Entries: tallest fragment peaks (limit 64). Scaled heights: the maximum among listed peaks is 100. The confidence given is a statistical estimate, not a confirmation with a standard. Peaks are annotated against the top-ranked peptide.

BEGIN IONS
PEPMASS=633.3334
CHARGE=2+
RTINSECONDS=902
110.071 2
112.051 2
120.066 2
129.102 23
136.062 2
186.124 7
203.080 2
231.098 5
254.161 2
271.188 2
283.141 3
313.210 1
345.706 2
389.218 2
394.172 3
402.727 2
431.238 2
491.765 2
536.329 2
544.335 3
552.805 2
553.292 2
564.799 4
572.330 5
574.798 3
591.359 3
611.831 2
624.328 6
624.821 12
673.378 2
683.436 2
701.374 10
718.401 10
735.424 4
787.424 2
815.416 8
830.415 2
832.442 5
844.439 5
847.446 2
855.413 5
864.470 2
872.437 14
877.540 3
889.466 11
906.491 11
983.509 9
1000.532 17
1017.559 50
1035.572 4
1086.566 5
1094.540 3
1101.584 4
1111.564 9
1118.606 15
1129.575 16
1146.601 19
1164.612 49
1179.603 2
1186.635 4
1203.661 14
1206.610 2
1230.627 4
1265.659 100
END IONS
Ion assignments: 120.07 -> y_1, 313.21 -> b_2, 718.40 -> b_5, 832.44 -> b_6, 889.47 -> b_7, 1017.56 -> b_8, 1146.60 -> b_9, 231.10 -> y_2-H2O, 572.33 -> b_4-NH3, 701.37 -> b_5-NH3, 815.42 -> b_6-NH3, 872.44 -> b_7-NH3, 1000.53 -> b_8-NH3, 1129.58 -> b_9-NH3, 564.80 -> b_9-H2O++, 1118.61 -> a_9, 624.33 -> p-H2O++, 624.82 -> p-NH3++, 1265.66 -> p
What it could be: {"RRYLENGKET": "99%"}
Modifications: none
Calculated monoisotopic mass: 1264.6524 Da
Precursor error: -0.1 ppm
Share of listed intensity explained: 59%
Bonds covered: 6 of 9
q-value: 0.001
Stretches of unproven order: Y3-E5

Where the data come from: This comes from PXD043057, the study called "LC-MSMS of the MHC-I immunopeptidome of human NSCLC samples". Taxon: Homo sapiens. Proteolytic digestion was not part of the sample preparation. The instrument was orbitrap.